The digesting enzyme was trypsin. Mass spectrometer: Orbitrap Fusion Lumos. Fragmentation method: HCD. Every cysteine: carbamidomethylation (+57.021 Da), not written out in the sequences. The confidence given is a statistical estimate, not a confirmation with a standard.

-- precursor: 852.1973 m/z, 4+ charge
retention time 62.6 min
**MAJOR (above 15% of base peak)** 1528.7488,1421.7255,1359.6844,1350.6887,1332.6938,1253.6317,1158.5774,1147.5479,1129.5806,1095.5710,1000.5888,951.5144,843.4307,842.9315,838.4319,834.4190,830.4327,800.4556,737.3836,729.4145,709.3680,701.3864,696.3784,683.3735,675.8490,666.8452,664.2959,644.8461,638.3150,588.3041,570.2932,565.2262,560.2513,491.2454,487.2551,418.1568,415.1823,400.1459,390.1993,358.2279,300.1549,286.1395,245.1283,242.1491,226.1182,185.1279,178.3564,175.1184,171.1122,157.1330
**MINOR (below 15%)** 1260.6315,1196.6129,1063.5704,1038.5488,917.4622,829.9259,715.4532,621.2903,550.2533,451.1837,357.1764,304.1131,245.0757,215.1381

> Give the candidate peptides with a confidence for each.
GKDCVPFLETLVVADVAGLAPGTGSLTVFTNEK
Certainty: 99%

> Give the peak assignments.
226.1182 -> APG internal, 242.1491 -> AGL internal, 286.1395 -> VAD internal, 357.1764 -> ADVA internal, 390.1993 -> y3, 487.2551 -> PFLE internal, 491.2454 -> y4, 560.2513 -> b5, 588.3041 -> PFLET internal, 621.2903 -> y5-17, 638.3150 -> y5, 666.8452 -> y13-18^2, 675.8490 -> y13^2, 701.3864 -> PFLETL internal, 737.3836 -> y6, 838.4319 -> y7, 917.4622 -> b8, 951.5144 -> y8, 1038.5488 -> y9, 1095.5710 -> y10, 1147.5479 -> b10, 1196.6129 -> y11, 1253.6317 -> y12, 1260.6315 -> b11, 1332.6938 -> y13-18, 1350.6887 -> y13, 1359.6844 -> b12, 1421.7255 -> y14

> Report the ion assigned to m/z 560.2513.
The peak at m/z 560.2513 comes from b5, that is, the first 5 residues (GKDCV), charge 1+.

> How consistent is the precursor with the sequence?
That is an error of +1.9 ppm, since the calculated m/z is 852.1957.